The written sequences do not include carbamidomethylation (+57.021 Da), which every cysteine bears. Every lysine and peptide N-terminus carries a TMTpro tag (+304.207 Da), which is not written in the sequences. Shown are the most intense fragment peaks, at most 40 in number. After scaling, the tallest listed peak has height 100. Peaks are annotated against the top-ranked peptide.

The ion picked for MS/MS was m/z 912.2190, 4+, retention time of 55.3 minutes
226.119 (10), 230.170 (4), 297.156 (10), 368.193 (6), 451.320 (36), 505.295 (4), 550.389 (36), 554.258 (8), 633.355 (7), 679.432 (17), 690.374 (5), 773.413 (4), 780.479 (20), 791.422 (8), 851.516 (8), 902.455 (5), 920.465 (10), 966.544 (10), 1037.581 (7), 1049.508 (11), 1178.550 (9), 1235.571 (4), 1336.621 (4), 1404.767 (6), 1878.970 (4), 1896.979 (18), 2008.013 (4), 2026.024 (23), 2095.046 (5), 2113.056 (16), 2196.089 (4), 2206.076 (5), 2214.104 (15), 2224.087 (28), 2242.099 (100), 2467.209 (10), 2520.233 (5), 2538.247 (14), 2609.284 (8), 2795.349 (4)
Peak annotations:
| m/z | ion |
|---|---|
| 451.320 | y1 +K |
| 550.389 | y2 +V |
| 679.432 | y3 +E |
| 780.479 | y4 +T |
| 851.516 | y5 +A |
| 966.544 | y6 +D |
| 1037.581 | y7 +A |
| 1404.767 | y11 |
| 505.295 | b2 +AE |
| 633.355 | b4 +GA |
| 690.374 | b5 +G |
| 791.422 | b6 +T |
| 920.465 | b7 +E |
| 1049.508 | b8 +E |
| 1178.550 | b9 +E |
| 1235.571 | b10 +G |
| 1336.621 | b11 +T |
| 1896.979 | b13 +QK |
| 2026.024 | b14 +E |
| 2113.056 | b15 +S |
| 2242.099 | b16 +E |
| 2467.209 | b18 +PQ |
| 2538.247 | b19 +A |
| 2609.284 | b20 +A |
| 2795.349 | b22 +AD |
| 773.413 | b6-H2O |
| 902.455 | b7-H2O |
| 1878.970 | b13-H2O |
| 2008.013 | b14-H2O |
| 2095.046 | b15-H2O |
| 2224.087 | b16-H2O |
| 2520.233 | b19-H2O |
| 2214.104 | a16 |
| 226.119 | internal PQ |
| 297.156 | internal PQA |
| 368.193 | internal PQAA |
| 554.258 | internal PQAAAD |
First choice: AEGAGTEEEGTQKESEPQAAADATEVK
Confidence: firm
PTMs: only the fixed ones
Elemental formula: C134[13C]21H252N34[15N]6O59
Bonds covered: 22 of 26
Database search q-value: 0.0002
From protein: Brain acid soluble protein 1 (Basp1, Q05175)
Position in protein: 26-52
Organism: Rattus norvegicus

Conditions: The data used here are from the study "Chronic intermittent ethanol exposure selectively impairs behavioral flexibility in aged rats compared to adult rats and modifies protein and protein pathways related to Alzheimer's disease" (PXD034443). This one is from Rattus norvegicus. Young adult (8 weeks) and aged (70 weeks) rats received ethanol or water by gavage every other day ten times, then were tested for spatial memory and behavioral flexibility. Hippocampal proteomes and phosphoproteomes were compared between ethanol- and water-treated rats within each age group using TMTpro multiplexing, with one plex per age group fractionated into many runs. Conditions of this sample: material: hippocampus; time: young adult (8 weeks old at start); tmt mix: ethanol gavage and water gavage rats; fraction: 5. Proteolysis: trypsin. MS/MS acquired on Q Exactive HF.